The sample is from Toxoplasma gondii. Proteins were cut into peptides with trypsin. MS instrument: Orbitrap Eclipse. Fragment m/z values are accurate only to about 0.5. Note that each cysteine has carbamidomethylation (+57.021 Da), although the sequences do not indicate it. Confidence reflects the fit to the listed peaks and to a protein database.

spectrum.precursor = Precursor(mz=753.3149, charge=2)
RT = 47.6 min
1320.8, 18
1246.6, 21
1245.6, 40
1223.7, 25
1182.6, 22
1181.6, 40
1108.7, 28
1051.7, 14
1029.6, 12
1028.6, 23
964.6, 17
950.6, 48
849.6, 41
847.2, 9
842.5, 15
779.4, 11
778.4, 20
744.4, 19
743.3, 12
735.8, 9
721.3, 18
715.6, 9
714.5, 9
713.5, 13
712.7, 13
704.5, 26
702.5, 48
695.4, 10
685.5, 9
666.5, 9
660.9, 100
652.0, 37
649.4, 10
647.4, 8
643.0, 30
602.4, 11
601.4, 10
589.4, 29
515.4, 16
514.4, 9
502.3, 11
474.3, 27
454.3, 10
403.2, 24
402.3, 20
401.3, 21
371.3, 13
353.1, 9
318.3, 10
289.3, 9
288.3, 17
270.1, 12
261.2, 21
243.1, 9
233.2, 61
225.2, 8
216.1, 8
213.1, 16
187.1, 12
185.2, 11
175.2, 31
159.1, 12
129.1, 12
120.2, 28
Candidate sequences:
- FIGCGEEYM[Oxidation]PMR | probable
Monoisotopic mass: 1504.6149 Da
Mass error: +0.2 ppm
Share of listed intensity explained: 20%
Bonds covered: 5 of 11
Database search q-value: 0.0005
From protein: GAP40 protein (GAP40, A0A125YP06)
Protein positions: 140-151
Taxon: Toxoplasma gondii
Observed mass: 1504.615 Da
Order taken from the database: F1-I2, C4-E6, E7-M9, P10-M11
Fragment annotation: y1 = 175.2, a2 = 233.2, b2-H2O = 243.1, b2 = 261.2, b3 = 318.3, y3 = 403.2, y5-H2O = 695.4, p-H2O++ = 744.4, y6 = 842.5, y10 = 1245.6, y10 isotope = 1246.6